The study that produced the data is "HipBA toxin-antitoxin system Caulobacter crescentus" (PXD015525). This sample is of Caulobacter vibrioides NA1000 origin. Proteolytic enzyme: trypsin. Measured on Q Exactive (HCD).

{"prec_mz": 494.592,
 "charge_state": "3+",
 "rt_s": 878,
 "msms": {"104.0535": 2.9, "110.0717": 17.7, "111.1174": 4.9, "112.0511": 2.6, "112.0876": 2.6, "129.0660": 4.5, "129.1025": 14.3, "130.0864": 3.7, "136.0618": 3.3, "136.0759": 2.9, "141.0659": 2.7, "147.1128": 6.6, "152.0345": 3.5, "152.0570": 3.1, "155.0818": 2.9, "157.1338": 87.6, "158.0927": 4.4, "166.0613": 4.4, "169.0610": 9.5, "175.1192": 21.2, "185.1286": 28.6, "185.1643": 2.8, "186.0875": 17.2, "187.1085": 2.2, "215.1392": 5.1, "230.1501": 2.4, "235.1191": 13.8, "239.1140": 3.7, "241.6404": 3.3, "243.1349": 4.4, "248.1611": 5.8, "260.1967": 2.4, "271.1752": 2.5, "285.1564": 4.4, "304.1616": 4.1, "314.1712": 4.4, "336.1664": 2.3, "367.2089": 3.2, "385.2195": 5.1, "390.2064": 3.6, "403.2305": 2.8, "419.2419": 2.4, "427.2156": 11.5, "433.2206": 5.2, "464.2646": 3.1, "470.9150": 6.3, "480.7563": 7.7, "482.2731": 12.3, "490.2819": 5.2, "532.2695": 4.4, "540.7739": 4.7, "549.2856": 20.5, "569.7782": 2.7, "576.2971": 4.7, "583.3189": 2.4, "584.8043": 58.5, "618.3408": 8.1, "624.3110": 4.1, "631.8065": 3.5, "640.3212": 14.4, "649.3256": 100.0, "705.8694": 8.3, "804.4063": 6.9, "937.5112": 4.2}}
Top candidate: ALEAHRGEGAAMLR (confidence 99%)
Mods: none | Chemical formula: C61H104N22O19S | Theoretical neutral mass: 1480.7569 Da | Share of listed intensity explained: 71% | Protein: Cbb3-type cytochrome c oxidase subunit (ccoP, A0A0H3C806) | Neutral mass: 1480.754 Da | Stretches of unproven order: G7-E8, G9-A10, M12-L13
Fragment annotation:
y1: 175.1192
y3: 419.2419
y4: 490.2819
y6: 618.3408
y8: 804.4063
y9 2+: 480.7563
y10 2+: 549.2856
y11 2+: 584.8043
y11 3+: 390.2064
y12 2+: 649.3256
y12 3+: 433.2206
y13 2+: 705.8694
y13 3+: 470.9150
b2: 185.1286
b3: 314.1712
b11 2+: 532.2695
y1-NH3: 158.0927
y2-NH3: 271.1752
y10-NH3 2+: 540.7739
y11-NH3 2+: 576.2971
y12-H2O 2+: 640.3212
a2: 157.1338
GA internal: 129.0660
LE-CO internal: 215.1392
LE internal: 243.1349
immonium M: 104.0535
immonium H: 110.0717
immonium R-NH3: 112.0876